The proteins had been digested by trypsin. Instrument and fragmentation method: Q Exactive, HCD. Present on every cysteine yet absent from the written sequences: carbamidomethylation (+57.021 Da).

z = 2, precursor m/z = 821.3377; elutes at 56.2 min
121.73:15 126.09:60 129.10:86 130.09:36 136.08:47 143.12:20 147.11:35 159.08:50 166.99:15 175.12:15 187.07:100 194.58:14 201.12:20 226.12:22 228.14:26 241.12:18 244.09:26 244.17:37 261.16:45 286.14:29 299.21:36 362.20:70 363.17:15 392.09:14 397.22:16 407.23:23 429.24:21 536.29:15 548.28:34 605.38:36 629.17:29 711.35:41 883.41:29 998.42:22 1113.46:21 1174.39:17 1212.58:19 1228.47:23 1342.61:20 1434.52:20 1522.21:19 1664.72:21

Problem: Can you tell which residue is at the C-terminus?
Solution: Lysine, K.

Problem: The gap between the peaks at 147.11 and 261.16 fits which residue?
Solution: They sit 114.05 apart, and that matches asparagine (N) (residue mass 114.04).

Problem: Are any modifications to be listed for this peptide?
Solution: No, none.

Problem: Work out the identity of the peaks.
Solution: y1-H2O 129.10, y1-NH3 130.09, immonium Y 136.08, y1 147.11, a2 159.08, b2 187.07, int VQ 228.14, int QD 244.09, y2 261.16, b3 286.14, y3 362.20, y4 548.28, y5 711.35, y8 998.42, y10 1228.47

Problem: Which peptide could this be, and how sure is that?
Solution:
#1 DAVQDDDGDYWTNK | 99%

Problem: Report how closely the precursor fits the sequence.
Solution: theoretical_mz=821.3368; error=+1.1 ppm.

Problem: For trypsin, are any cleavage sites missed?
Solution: No missed sites.

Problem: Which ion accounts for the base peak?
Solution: The ion at m/z 187.07 is b2, corresponding to the first 2 residues (DA), charge 1+.

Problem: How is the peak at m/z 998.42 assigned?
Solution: That's y8 at m/z 998.42, in other words the last 8 residues (DGDYWTNK), charge 1+.